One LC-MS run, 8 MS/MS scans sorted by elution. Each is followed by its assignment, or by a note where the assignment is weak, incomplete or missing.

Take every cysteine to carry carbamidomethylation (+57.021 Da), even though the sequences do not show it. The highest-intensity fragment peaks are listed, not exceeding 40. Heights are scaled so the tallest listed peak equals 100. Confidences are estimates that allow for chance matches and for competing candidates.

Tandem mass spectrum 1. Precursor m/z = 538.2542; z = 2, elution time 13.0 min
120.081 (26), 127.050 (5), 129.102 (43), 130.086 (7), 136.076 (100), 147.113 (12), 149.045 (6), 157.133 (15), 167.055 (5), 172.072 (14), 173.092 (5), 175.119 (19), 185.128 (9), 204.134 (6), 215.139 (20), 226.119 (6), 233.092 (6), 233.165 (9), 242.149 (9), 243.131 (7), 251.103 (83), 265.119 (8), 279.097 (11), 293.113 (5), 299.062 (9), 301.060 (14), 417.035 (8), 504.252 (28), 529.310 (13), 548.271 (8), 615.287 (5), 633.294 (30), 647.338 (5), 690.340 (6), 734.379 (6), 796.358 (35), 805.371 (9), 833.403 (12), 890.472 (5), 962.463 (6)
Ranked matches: {"GNVDETEVGR": 0.90}
PTMs: none
Molecular formula: C42H70N14O19
Backbone bonds with an ion: 4 of 9
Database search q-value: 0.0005
Peak identities:
m/z 175.119: y1+
m/z 690.340: y6+
m/z 805.371: y7+
m/z 172.072: b2+

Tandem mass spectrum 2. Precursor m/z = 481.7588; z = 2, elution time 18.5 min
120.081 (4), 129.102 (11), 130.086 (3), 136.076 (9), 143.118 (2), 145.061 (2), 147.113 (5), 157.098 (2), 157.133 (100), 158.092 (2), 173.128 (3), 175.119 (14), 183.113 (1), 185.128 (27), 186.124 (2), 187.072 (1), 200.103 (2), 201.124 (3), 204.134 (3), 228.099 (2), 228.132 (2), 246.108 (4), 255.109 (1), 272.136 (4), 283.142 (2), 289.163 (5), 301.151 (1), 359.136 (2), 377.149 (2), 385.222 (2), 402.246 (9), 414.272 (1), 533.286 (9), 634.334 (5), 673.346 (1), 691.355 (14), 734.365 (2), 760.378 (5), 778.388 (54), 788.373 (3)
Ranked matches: {"ALSGTMINR": 0.99}
PTMs: none
Molecular formula: C39H71N13O13S
Backbone bonds with an ion: 7 of 8
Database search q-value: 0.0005
Peak identities:
m/z 175.119: y1+
m/z 289.163: y2+
m/z 402.246: y3+
m/z 533.286: y4+
m/z 634.334: y5+
m/z 691.355: y6+
m/z 778.388: y7+
m/z 185.128: b2+
m/z 158.092: y1-NH3+
m/z 272.136: y2-NH3+
m/z 385.222: y3-NH3+
m/z 673.346: y6-H2O+
m/z 760.378: y7-H2O+
m/z 157.133: a2+
m/z 145.061: int(SG)
m/z 173.128: int(LS-CO)
m/z 183.113: int(LS-H2O)
m/z 201.124: int(LS)
m/z 228.099: int(SGT-H2O)
m/z 228.132: int(IN)
m/z 246.108: int(SGT)
m/z 377.149: int(SGTM)

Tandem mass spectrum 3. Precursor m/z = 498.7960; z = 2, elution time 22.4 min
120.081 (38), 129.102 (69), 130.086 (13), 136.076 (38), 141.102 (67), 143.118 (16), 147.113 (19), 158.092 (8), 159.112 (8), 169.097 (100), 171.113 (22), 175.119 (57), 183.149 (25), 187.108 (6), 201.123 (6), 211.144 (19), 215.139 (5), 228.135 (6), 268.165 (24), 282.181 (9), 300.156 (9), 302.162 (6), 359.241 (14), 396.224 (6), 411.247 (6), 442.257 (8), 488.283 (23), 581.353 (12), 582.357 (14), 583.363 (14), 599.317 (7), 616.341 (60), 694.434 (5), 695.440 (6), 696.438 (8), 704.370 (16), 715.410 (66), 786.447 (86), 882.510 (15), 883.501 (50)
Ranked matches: {"IPAVQEAIR": 0.99}
PTMs: none
Molecular formula: C44H77N13O13
Backbone bonds with an ion: 7 of 8
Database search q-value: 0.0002
Peak identities:
m/z 175.119: y1+
m/z 359.241: y3+
m/z 488.283: y4+
m/z 616.341: y5+
m/z 715.410: y6+
m/z 786.447: y7+
m/z 883.501: y8+
m/z 442.257: y8++
m/z 211.144: b2+
m/z 282.181: b3+
m/z 158.092: y1-NH3+
m/z 599.317: y5-NH3+
m/z 183.149: a2+
m/z 141.102: int(PA-CO)
m/z 143.118: int(AV-CO)
m/z 169.097: int(PA)
m/z 171.113: int(AV)
m/z 228.135: int(VQ)
m/z 268.165: int(PAV)
m/z 396.224: int(PAVQ)

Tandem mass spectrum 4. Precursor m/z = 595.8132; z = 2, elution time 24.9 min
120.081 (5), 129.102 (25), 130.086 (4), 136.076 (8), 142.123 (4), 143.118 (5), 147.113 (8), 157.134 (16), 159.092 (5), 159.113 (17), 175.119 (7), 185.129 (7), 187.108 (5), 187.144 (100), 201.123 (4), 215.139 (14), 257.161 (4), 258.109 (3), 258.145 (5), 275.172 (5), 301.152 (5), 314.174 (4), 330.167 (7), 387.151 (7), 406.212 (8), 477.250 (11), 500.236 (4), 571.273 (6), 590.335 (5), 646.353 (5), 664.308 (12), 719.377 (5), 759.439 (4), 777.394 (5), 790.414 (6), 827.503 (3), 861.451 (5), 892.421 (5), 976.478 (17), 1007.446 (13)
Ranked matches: {"SVNMINSLQGK": 0.75, "SVNMINSLGQK": 0.15}
Peak identities under the best match:
m/z 147.113: y1+
m/z 646.353: y6+
m/z 759.439: y7+
m/z 187.108: b2+
m/z 301.152: b3+
m/z 129.102: y1-H2O+
m/z 130.086: y1-NH3+
m/z 258.145: y5-NH3++
m/z 159.113: a2+
Probable co-eluting peptide: TIDAAEIAMQK, charge 2, m/z 595.81; its peaks: b2+ 215.139, y2+ 275.172, b3+ 330.167, y3+ 406.212, y4+ 477.250, y5+ 590.335, y6+ 719.377, y7+ 790.414, y8+ 861.451, y9+ 976.478

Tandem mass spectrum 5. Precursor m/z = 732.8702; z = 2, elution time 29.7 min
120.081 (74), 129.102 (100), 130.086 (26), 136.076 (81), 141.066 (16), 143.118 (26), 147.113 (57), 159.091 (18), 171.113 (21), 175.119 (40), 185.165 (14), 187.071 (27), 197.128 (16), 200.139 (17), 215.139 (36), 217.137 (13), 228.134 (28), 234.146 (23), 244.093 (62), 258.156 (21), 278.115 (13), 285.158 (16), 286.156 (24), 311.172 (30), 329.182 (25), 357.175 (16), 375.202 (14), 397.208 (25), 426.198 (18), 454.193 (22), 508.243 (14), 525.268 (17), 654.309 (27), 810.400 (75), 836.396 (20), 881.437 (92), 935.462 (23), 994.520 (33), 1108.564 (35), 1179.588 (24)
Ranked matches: {"WVMIVSADKEMR": 0.90}
PTMs: none
Molecular formula: C64H105N17O18S2
Backbone bonds with an ion: 4 of 11
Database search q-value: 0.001
Peak identities:
m/z 175.119: y1+
m/z 836.396: y7+
m/z 935.462: y8+
m/z 1179.588: y10+
m/z 286.156: b2+
m/z 159.091: imm. W

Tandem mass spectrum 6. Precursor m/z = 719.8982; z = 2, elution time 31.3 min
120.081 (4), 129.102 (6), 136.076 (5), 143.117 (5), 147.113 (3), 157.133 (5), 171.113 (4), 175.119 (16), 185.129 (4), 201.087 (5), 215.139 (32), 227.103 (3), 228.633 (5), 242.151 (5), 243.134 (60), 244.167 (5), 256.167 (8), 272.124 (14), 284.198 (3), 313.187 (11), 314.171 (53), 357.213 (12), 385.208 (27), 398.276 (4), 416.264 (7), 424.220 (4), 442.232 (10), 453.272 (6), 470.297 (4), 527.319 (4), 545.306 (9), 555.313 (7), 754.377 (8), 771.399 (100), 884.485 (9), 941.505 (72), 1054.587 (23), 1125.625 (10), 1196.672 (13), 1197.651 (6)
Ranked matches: {"LEAAIGIPEEQLR": 0.99}
PTMs: none
Molecular formula: C63H107N17O21
Backbone bonds with an ion: 9 of 12
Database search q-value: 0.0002
Peak identities:
m/z 175.119: y1+
m/z 416.264: y3+
m/z 545.306: y4+
m/z 771.399: y6+
m/z 884.485: y7+
m/z 941.505: y8+
m/z 1054.587: y9+
m/z 1125.625: y10+
m/z 1196.672: y11+
m/z 243.134: b2+
m/z 314.171: b3+
m/z 385.208: b4+
m/z 555.313: b6+
m/z 754.377: y6-NH3+
m/z 215.139: a2+
m/z 357.213: a4+
m/z 527.319: a6+
m/z 143.117: int(IG-CO)
m/z 157.133: int(AI-CO)
m/z 171.113: int(IG)
m/z 185.129: int(AI)
m/z 201.087: int(EA)
m/z 227.103: int(PE)
m/z 242.151: int(QL)
m/z 256.167: int(AAI)
m/z 272.124: int(EAA)
m/z 284.198: int(IGI)
m/z 313.187: int(AAIG)

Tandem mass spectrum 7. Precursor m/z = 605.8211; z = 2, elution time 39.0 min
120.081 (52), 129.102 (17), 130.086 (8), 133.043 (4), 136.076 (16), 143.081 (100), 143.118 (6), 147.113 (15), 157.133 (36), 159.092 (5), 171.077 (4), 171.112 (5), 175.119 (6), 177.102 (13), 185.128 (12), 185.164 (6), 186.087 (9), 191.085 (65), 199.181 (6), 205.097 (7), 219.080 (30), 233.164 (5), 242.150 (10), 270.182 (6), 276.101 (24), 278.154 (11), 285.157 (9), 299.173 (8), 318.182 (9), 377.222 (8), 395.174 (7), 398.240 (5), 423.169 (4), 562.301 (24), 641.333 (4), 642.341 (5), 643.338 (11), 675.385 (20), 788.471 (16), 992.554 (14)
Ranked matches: {"SMGFLIGQVMK": 0.99}
PTMs: none
Molecular formula: C54H91N13O14S2
Backbone bonds with an ion: 8 of 10
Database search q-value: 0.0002
Peak identities:
m/z 147.113: y1+
m/z 278.154: y2+
m/z 377.222: y3+
m/z 562.301: y5+
m/z 675.385: y6+
m/z 788.471: y7+
m/z 992.554: y9+
m/z 219.080: b2+
m/z 276.101: b3+
m/z 423.169: b4+
m/z 129.102: y1-H2O+
m/z 130.086: y1-NH3+
m/z 191.085: a2+
m/z 395.174: a4+
m/z 143.118: int(IG-CO)
m/z 171.112: int(IG)
m/z 177.102: int(GF-CO)
m/z 186.087: int(GQ)
m/z 205.097: int(GF)
m/z 285.157: int(GQV)
m/z 299.173: int(IGQ)
m/z 318.182: int(GFL)
m/z 398.240: int(IGQV)
m/z 120.081: imm. F

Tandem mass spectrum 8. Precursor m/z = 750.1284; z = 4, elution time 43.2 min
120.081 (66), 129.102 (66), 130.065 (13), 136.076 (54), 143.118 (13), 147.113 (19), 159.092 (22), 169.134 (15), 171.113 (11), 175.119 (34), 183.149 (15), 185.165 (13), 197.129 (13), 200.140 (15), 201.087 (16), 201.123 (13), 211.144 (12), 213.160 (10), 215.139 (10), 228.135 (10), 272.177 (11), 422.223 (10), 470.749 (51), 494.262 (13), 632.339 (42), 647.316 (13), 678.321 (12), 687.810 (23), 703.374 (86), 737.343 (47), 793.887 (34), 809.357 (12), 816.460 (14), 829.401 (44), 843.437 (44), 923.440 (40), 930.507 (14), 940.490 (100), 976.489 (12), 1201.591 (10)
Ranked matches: {"SYEHLCALRDEVIAMGVLPPVAEWNK": 0.90}
PTMs: only the fixed ones
Molecular formula: C134H209N35O39S2
Backbone bonds with an ion: 9 of 25
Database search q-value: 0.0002
Peak identities:
m/z 147.113: y1+
m/z 647.316: y5+
m/z 843.437: y7+
m/z 422.223: y7++
m/z 940.490: y8+
m/z 470.749: y8++
m/z 687.810: b11++
m/z 737.343: b12++
m/z 793.887: b13++
m/z 829.401: b14++
m/z 923.440: b16++
m/z 129.102: y1-H2O+
m/z 143.118: int(VA-CO)
m/z 169.134: int(PV-CO)
m/z 171.113: int(VA)
m/z 183.149: int(LP-CO)
m/z 185.165: int(VI-CO)
m/z 197.129: int(PV)
m/z 201.087: int(AE)
m/z 211.144: int(LP)
m/z 213.160: int(VI)
m/z 494.262: int(PPVAE)
m/z 136.076: imm. Y
m/z 159.092: imm. W

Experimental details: The proteins underwent trypsin digestion. Fragmentation by HCD; spectra measured on Q Exactive HF.